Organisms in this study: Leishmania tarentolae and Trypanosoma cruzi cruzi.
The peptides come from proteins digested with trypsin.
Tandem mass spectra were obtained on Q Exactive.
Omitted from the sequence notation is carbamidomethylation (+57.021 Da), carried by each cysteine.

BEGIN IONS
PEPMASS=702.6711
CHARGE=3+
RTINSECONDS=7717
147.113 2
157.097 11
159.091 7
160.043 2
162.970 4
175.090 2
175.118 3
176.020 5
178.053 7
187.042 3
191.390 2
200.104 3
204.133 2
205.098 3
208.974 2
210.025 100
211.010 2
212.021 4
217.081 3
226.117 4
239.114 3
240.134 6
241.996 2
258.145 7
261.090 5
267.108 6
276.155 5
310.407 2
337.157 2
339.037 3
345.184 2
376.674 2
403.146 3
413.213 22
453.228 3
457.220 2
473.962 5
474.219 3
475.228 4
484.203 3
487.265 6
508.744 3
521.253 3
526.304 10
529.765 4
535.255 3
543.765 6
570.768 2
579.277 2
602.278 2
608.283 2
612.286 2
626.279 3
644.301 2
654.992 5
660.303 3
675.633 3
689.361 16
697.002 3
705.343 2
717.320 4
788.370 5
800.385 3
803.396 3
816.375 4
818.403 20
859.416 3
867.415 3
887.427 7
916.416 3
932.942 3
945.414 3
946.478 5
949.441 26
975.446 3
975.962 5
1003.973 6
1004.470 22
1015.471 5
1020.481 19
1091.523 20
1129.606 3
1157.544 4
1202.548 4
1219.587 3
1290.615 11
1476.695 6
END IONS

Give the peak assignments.
mz,ion
147.113,y1+
276.155,y2+
413.213,y3+
526.304,y4+
689.361,y5+
345.184,y5++
818.403,y6+
949.441,y7+
475.228,y7++
1020.481,y8+
1091.523,y9+
1219.587,y10+
1290.615,y11+
1476.695,y12+
867.415,y14++
975.446,y16++
1003.973,y17++
157.097,b2+
816.375,b7+
887.427,b8+
1015.471,b9+
543.765,b10++
1157.544,b11+
579.277,b11++
258.145,y2-H2O+
800.385,y6-H2O+
1202.548,y10-NH3+
226.117,b3-H2O+
484.203,b5-H2O+
535.255,b10-NH3++
570.768,b11-NH3++
697.002,precursor-NH3+++
200.104,internal AQ
217.081,internal SE
239.114,internal HE-CO
261.090,internal ME
267.108,internal HE
403.146,internal GSEE
457.220,internal WAQA
474.219,internal SEEK
159.091,imm. W

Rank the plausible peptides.
VGSEEKWAQAAMEYLHEK - high

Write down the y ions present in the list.
y1, y2, y3, y4, y5, y6, y7, y8, y9, y10, y11, y12, y14, y16 and y17.

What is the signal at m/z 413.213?
The ion y3+ gives the peak at m/z 413.213; it corresponds to the last 3 residues (HEK), charge 1+.

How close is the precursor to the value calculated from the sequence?
Theory gives m/z 702.6702; the error is then +1.3 ppm.